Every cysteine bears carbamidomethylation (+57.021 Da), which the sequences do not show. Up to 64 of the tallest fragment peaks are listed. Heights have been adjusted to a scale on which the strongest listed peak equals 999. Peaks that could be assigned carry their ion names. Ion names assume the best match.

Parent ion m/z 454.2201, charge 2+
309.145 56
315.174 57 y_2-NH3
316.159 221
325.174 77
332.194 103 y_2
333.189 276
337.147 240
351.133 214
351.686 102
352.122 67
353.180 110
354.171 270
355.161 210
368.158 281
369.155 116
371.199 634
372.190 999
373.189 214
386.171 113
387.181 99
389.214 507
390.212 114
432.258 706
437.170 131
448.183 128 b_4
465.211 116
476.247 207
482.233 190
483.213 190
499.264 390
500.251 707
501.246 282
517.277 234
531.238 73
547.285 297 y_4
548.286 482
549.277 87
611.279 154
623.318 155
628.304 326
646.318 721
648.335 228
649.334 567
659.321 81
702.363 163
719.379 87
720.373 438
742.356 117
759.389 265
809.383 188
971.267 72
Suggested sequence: SICSQFR(+10.01), 0.35

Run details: Taxonomy: Homo sapiens. Recorded for this sample: material: skin tape strip (antecubital fossa); time: month 3. The proteins were cleaved with trypsin. Fragment spectra were generated by HCD and measured on Orbitrap Eclipse.